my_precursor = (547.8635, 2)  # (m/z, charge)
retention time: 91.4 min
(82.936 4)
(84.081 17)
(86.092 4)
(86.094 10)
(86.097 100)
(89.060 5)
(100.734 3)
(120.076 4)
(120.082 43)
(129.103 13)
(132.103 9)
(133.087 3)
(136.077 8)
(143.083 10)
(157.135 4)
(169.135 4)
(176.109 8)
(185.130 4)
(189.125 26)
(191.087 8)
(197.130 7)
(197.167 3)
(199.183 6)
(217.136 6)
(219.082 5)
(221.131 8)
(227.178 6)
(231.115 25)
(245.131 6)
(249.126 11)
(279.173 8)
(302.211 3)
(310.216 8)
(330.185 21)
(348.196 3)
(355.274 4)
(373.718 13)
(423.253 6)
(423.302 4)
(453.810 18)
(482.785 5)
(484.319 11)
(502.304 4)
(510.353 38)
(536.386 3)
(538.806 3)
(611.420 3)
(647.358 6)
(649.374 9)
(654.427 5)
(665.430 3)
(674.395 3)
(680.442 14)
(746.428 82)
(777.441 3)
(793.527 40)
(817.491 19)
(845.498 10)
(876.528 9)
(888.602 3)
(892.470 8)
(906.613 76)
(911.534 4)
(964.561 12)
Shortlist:
1. KLLEPVLLLG 99%
Chemical formula: C53H95N11O13 | Explained intensity: 47% | Bond coverage: 6 of 9 | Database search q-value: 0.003 | Source protein: Small ribosomal subunit protein uS9 (RPS16, P62249) | Residues: 50-59 | Organism: Homo sapiens | Order taken from the database: K1-L3, P5-V6
What each peak is:
* 84.081 = Imm-K-NH3
* 86.097 = Imm-L/I
* 169.135 = int PV-CO
* 189.125 = y2
* 197.130 = int PV
* 199.183 = int LL-CO
* 227.178 = int LL
* 302.211 = y3
* 310.216 = int PVL
* 355.274 = b3
* 423.302 = int PVLL
* 453.810 = b8 2+
* 484.319 = b4
* 510.353 = b9 2+
* 536.386 = int PVLLL
* 611.420 = y6
* 680.442 = b6
* 793.527 = b7
* 888.602 = b8-H2O
* 906.613 = b8

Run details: The material is from Homo sapiens. Sample conditions: run type: fraction series; strain: SK-N-MC expressing HLA-A*02:01; material: cells; health: Ewing sarcoma; treatment: interferon gamma; dose: 100 IU/mL; time: 24 h; extract: HLA class I peptides (bb7.2 immunoprecipitation); fraction: 9. Take into account that no protease digestion was applied to these peptides. Measured on Orbitrap Fusion (HCD).